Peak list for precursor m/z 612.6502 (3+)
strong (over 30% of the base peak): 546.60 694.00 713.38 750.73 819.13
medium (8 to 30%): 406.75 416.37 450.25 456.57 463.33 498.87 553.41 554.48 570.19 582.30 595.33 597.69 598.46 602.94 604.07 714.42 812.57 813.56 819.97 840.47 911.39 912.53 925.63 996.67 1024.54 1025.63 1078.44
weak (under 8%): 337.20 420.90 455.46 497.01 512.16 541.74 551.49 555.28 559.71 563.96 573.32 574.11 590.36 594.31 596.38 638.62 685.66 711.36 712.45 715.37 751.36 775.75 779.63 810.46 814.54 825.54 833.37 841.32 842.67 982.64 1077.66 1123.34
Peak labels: y13 3+ at 546.60; y13 2+ at 819.13; y11 2+ at 694.00; y12 2+ at 750.73; y5 at 713.38; y6 at 812.57; y4 at 553.41; y8 2+ at 498.87; b8 at 911.39; b8 2+ at 456.57; b7 at 840.47; y14 3+ at 570.19; y5 M+1 at 714.42; y7 at 925.63; y3 at 416.37; b9 at 1024.54; y8 at 996.67; y7 2+ or y11 3+ at 463.33; y6 2+ at 406.75; y4 M+1 at 554.48; b4 at 450.25; b3 at 337.20; b7 2+ at 420.90; b7 M+1 at 841.32; b6 at 711.36
Likeliest peptide: [+57.0215]-AAHIFNEALVC[+57.0215]HQIR (confidence 65%); else something unlisted (confidence 35%)
Measured neutral mass: 1834.929 Da

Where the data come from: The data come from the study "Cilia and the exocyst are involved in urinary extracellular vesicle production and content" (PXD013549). The biological material was derived from Canis lupus familiaris. Recorded for this sample: strain: MDCK; material: extracellular vesicles from conditioned medium; medium: MEM with 5% exosome-depleted FBS; extract: ultracentrifugation pellet, tryptic digest. Proteins were digested with trypsin. Mass spectrometer used: LTQ Orbitrap Elite. Low-resolution MS/MS; allow 0.5 m/z on fragment masses.